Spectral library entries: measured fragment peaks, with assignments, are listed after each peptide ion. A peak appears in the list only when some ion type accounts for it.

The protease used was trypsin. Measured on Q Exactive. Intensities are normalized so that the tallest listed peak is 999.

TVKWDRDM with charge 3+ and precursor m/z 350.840
173.129 : 398 (a2)
228.171 : 70 (internal VK)
315.180 : 67 (internal KW)
421.187 : 182 (y3)
536.214 : 229 (y4)
722.295 : 999 (y5)
833.364 : 188 (y6-NH3)
850.387 : 877 (y6)
949.458 : 554 (y7)
1050.503 : 125 (prec)
Estimated confidence: near certain

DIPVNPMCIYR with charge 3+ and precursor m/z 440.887
136.076 : 133 (immonium Y)
158.093 : 43 (y1-NH3)
169.134 : 398 (internal PV-CO)
175.119 : 175 (y1)
183.149 : 87 (internal IP-CO)
197.129 : 255 (internal PV)
201.123 : 999 (a2)
211.144 : 43 (internal IP)
229.119 : 95 (b2)
311.172 : 316 (internal PVN)
321.156 : 88 (y2-NH3)
332.109 : 58 (internal PMC)
338.183 : 85 (y2)
408.224 : 133 (internal PVNP)
451.267 : 86 (y3)
539.282 : 95 (b5)
554.279 : 590 (y4)
685.317 : 79 (y5)
782.369 : 563 (y6)
896.414 : 465 (y7)
995.480 : 84 (y8)
1092.534 : 276 (y9)
Estimated confidence: near certain

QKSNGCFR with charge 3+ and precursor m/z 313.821
175.119 : 999 (y1)
240.135 : 185 (b2-NH3)
305.162 : 112 (y2-NH3)
322.188 : 942 (y2)
425.197 : 315 (y3)
482.219 : 370 (y4)
683.297 : 365 (y6)
Estimated confidence: near certain